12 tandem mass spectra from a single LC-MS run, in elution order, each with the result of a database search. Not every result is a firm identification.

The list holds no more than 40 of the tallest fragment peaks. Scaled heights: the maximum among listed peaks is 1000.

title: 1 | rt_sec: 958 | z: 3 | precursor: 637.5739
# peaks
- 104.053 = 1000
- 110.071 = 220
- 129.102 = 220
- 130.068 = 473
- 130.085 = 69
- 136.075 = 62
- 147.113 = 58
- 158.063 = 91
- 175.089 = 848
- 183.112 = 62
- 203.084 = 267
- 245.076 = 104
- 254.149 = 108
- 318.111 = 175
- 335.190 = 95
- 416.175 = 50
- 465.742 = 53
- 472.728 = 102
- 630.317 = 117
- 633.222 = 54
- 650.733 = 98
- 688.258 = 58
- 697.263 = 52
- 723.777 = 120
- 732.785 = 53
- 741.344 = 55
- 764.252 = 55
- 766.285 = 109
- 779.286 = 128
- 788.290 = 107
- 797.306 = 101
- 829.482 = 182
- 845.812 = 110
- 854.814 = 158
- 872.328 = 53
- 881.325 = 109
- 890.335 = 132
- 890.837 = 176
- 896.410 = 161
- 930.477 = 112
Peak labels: 147.113 y1 | 335.190 y3 | 630.317 y6 | 896.410 y8 | 697.263 y13++ | 732.785 y14++ | 797.306 y15++ | 854.814 y16++ | 890.335 y17++ | 203.084 b2 | 318.111 b3 | 129.102 y1-H2O | 130.085 y1-NH3 | 741.344 y7-H2O | 688.258 y13-H2O++ | 723.777 y14-H2O++ | 788.290 y15-H2O++ | 845.812 y16-H2O++ | 881.325 y17-H2O++ | 175.089 a2 | 245.076 DE internal | 104.053 imm(M) | 110.071 imm(H) | 890.837 y17++ M+1
Leading candidate: MADEAGSEADHEGTHSTK and a calcium ion in place of two protons (+37.947 Da), position not fixed by the fragments [good]

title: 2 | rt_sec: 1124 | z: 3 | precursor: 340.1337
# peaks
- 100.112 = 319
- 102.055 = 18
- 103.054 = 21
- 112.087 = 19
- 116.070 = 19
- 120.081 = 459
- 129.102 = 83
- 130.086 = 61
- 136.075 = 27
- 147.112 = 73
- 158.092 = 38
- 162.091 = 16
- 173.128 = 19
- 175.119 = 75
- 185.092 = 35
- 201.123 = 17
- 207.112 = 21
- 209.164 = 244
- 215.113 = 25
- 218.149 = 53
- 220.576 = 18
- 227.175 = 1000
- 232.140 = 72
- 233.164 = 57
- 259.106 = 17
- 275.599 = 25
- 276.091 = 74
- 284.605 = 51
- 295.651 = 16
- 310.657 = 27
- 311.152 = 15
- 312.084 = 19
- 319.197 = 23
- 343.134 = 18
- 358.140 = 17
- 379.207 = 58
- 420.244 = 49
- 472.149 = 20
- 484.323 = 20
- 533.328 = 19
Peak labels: no ion series assigned
Leading candidate: no reliable match

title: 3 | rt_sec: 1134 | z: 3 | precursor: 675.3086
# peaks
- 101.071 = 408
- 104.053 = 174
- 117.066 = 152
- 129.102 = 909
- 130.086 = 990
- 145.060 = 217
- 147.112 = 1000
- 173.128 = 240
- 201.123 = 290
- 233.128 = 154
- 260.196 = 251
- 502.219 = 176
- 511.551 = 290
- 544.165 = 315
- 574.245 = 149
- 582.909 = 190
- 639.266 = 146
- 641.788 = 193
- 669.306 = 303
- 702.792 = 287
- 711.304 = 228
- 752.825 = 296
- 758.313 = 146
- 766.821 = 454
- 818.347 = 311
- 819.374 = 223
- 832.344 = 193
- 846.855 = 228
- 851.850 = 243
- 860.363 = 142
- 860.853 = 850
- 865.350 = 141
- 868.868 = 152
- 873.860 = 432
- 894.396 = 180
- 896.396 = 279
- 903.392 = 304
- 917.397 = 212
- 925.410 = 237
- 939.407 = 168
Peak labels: 147.112 y1 | 260.196 y2 | 145.060 b2 | 702.792 b13++ | 766.821 b14++ | 832.344 b15++ | 939.407 b17++ | 129.102 y1-H2O | 130.086 y1-NH3 | 758.313 b14-NH3++ | 873.860 b16-H2O++ | 117.066 a2 | 669.306 parent-H2O+++ | 101.071 imm(Q) | 104.053 imm(M)
Leading candidate: SGQSEDRQPVPGQQMTLK, carrying a calcium ion in place of two protons (+37.947 Da) at an undetermined site [tentative]

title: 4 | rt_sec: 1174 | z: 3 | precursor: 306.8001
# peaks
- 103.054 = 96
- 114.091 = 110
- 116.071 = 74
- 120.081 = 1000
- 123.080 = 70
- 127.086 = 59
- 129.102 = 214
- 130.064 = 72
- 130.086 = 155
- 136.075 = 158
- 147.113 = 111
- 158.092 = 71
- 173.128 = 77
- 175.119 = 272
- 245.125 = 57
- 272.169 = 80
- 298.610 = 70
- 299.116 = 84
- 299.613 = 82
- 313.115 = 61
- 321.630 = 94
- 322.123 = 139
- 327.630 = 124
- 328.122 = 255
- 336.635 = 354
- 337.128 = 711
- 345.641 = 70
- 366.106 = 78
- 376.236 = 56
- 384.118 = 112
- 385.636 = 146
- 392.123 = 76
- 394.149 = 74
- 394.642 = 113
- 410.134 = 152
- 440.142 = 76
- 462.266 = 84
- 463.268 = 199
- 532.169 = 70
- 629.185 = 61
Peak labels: no ion series assigned
Leading candidate: unknown

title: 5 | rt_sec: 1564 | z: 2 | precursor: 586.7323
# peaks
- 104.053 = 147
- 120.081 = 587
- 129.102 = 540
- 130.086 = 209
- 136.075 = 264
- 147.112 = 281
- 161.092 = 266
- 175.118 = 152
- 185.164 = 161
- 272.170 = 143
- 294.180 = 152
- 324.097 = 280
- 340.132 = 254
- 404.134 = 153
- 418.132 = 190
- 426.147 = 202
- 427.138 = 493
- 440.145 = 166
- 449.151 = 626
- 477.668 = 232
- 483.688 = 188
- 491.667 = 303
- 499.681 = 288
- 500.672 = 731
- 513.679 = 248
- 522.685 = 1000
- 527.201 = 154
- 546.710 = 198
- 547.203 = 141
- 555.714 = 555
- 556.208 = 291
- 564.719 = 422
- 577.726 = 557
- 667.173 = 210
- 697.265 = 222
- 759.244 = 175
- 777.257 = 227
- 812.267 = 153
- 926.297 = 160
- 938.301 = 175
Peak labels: 147.112 y1 | 294.180 y2 | 129.102 y1-H2O | 130.086 y1-NH3 | 483.688 y8-H2O++ | 527.201 y9-H2O++ | 161.092 a2 | 577.726 parent-H2O++ | 104.053 imm(M) | 120.081 imm(F) | 136.075 imm(Y)
Leading candidate: TSTADYAMFK, carrying a calcium ion in place of two protons (+37.947 Da) at an undetermined site [speculative]

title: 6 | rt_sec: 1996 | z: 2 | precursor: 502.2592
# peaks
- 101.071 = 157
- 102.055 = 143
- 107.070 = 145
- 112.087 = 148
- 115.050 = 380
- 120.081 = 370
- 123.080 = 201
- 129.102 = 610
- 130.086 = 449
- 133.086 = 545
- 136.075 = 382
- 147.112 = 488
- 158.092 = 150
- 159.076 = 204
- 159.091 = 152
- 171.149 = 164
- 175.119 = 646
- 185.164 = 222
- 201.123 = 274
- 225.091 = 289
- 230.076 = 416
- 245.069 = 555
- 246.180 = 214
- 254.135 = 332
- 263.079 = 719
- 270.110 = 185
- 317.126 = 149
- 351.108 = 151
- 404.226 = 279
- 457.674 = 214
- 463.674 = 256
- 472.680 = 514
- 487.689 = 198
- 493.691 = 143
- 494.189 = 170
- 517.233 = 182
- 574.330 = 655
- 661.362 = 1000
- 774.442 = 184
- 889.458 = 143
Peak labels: 175.119 y1 | 404.226 y4 | 574.330 y6 | 661.362 y7 | 774.442 y8 | 115.050 b1 | 230.076 b2 | 158.092 y1-NH3 | 112.087 imm(R-NH3)
Leading candidate: [Carbamyl]-ADLSGITGAR [good]

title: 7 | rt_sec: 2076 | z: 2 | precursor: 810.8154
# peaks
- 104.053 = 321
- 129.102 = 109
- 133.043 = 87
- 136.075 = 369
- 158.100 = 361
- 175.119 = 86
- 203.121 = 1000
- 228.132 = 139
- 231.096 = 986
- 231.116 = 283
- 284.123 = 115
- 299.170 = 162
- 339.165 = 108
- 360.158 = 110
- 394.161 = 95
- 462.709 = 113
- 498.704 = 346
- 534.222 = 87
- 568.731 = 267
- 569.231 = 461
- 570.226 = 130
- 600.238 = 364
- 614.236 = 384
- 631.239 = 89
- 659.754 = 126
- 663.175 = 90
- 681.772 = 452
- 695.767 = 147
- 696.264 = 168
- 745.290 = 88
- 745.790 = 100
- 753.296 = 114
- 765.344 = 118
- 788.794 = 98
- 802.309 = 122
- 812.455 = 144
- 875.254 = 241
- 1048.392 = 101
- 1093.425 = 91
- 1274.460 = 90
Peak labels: 231.096 y2 | 394.161 y3 | 875.254 y7 | 231.116 b2 | 360.158 b3 | 203.121 a2 | 802.309 parent-NH3++ | 104.053 imm(M) | 133.043 imm(C(cam)) | 136.075 imm(Y)
Leading candidate: MVETALTPDAC[Carbamidomethyl]YPD plus a potassium ion in place of a proton (+37.956 Da), site not determined [tentative]

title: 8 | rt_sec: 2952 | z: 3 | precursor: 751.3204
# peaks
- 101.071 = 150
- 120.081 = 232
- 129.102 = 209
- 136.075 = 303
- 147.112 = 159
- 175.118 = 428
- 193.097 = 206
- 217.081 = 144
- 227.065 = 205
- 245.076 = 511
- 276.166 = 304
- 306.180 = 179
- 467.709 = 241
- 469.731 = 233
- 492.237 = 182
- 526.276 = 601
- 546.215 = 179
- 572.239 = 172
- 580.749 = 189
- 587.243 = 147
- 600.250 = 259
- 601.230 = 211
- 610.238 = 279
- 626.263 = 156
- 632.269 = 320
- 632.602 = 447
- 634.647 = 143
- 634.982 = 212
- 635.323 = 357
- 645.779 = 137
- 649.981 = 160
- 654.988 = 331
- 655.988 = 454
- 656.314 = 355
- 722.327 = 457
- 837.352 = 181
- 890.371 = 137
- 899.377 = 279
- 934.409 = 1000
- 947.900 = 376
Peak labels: 175.118 y1 | 276.166 y2 | 492.237 y4 | 722.327 y6 | 837.352 y7 | 934.409 y8 | 467.709 y8++ | 899.377 y16++ | 947.900 y17++ | 632.269 y17+++ | 245.076 b2 | 890.371 y16-H2O++ | 227.065 b2-H2O | 217.081 a2 | 101.071 imm(Q) | 632.602 y17+++ M+1
Leading candidate: EDIPPADLSDQVPDTESETR with a calcium ion in place of two protons (+37.947 Da) (unlocalised) [tentative]

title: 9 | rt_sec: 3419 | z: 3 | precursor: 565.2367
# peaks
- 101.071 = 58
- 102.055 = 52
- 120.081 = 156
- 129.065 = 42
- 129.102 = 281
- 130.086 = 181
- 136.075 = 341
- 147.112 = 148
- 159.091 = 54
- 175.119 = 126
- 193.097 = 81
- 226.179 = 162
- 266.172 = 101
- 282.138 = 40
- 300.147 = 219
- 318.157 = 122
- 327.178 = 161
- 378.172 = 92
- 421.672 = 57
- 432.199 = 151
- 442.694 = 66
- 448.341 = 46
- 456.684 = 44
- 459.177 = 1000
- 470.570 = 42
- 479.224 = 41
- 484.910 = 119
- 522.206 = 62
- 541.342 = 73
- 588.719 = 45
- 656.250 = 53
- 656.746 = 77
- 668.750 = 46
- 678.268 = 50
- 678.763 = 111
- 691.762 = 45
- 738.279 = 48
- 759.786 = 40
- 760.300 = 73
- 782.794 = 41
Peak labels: 147.112 y1 | 282.138 y5++ | 522.206 b4 | 129.102 y1-H2O | 130.086 y1-NH3 | 101.071 imm(Q) | 102.055 imm(E)
Leading candidate: KPEEEGSAHQDTAEK plus a potassium ion in place of a proton (+37.956 Da), site not determined [tentative]

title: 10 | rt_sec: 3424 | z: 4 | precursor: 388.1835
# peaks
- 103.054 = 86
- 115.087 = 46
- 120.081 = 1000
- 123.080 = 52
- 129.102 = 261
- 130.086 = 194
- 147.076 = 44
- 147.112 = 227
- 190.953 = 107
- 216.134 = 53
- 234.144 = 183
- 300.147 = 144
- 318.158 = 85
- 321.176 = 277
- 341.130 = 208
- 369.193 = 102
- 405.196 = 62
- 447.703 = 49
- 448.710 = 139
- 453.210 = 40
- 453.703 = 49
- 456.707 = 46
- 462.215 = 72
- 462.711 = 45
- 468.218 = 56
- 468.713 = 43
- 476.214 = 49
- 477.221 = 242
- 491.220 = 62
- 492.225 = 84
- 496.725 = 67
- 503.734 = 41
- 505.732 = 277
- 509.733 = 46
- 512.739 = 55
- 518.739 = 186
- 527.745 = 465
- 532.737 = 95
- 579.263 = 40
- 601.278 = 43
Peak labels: 147.112 y1 | 234.144 y2 | 405.196 y7++ | 462.215 y8++ | 129.102 y1-H2O | 130.086 y1-NH3 | 216.134 y2-H2O | 476.214 y4-H2O | 453.210 y8-H2O++ | 453.703 y8-NH3++
Leading candidate: DDPSVINISDEMSK [speculative]; or SVTEQGAELSNEER selected as M+1 [speculative]
The fragments do not clearly separate these candidates.

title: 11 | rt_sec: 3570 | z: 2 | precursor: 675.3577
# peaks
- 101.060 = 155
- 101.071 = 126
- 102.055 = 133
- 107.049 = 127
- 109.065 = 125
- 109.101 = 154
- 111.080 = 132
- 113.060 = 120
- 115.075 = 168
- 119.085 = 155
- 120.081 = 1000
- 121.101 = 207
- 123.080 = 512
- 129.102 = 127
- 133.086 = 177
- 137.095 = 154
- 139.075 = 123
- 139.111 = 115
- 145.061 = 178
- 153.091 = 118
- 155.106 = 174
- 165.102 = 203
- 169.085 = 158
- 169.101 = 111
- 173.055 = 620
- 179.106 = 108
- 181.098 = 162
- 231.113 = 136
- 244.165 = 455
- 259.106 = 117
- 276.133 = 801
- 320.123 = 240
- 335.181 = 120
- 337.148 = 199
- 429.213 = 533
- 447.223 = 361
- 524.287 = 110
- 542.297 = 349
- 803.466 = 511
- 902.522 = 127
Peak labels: 244.165 y2 | 803.466 y7 | 173.055 b1 | 320.123 b2 | 129.102 y1-H2O | 145.061 a1 | 447.223 PTFT internal | 101.071 imm(Q) | 102.055 imm(E) | 120.081 imm(F)
Leading candidate: [Carbamyl]-EFQVPTFTIPK [good]

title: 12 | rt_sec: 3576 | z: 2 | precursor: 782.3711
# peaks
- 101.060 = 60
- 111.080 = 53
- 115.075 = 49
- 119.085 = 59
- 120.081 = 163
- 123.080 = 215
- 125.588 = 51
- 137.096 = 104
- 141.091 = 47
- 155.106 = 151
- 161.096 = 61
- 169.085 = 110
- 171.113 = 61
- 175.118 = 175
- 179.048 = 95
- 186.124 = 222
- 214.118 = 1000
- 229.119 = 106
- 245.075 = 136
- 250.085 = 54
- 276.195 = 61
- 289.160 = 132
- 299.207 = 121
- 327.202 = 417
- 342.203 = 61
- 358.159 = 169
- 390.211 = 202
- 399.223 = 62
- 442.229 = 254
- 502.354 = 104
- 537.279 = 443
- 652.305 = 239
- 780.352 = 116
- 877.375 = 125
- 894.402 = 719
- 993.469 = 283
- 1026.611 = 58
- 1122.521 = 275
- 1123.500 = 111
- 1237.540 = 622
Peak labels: 175.118 y1 | 289.160 y2 | 390.211 y3 | 537.279 y4 | 652.305 y5 | 780.352 y6 | 894.402 y7 | 993.469 y8 | 1122.521 y9 | 1237.540 y10 | 214.118 b2 | 327.202 b3 | 442.229 b4 | 877.375 y7-NH3 | 186.124 a2 | 299.207 a3 | 229.119 ID internal | 245.075 DE internal | 342.203 LID internal | 358.159 IDE internal | 120.081 imm(F)
Leading candidate: [Carbamyl]-GLIDEVNQDFTNR [good]

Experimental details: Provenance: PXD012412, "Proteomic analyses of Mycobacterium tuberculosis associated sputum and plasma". Organisms in this study: Mycobacterium tuberculosis and Homo sapiens. Experimental condition: material: blood plasma; extract: FASP tryptic digest. enzyme=trypsin. The mass spectrometer used was Q Exactive, with HCD as the fragmentation method.